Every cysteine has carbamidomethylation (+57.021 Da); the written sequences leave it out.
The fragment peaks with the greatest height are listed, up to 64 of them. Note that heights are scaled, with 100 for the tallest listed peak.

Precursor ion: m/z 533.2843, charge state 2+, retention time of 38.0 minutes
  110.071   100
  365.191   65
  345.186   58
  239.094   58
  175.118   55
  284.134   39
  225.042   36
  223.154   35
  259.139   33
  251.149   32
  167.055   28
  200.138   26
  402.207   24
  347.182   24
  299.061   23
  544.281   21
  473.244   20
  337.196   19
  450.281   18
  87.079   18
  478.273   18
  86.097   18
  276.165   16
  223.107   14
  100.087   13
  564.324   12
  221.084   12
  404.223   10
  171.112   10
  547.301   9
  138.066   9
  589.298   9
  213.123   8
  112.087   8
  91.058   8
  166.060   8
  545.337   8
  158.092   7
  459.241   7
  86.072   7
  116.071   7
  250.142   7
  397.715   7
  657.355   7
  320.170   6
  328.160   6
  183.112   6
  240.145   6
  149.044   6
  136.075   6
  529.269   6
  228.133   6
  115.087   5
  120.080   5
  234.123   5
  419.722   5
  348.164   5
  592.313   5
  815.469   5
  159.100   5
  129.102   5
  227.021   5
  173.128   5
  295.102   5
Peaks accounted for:
- y1 +R, 175.118
- y5, 545.337
- y8 +NGV, 815.469
- y1-NH3, 158.092
- a2, 223.107
- imm L/I, 86.097
- imm R-NH3, 112.087
- imm Y, 136.075
Best candidate: SYNGVAVLSR, 90%
Modifications: none; Chemical formula: C46H76N14O15; Theoretical neutral mass: 1064.5615 Da; Precursor error: -6.9 ppm; Explained intensity: 11%; Backbone bonds with an ion: 3 of 9; Protein: Exodeoxyribonuclease III (xthA, A0A0K2GJN9); Protein positions: 61-70; Taxon: Nitrospira moscoviensis; Observed mass: 1064.554 Da

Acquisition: In terms of species, the sample is from Nitrospira moscoviensis. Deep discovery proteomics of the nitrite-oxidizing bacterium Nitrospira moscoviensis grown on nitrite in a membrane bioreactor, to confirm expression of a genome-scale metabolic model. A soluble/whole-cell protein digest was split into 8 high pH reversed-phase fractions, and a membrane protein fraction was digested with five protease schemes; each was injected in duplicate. Digestion enzyme: trypsin. Acquisition was done on Q Exactive.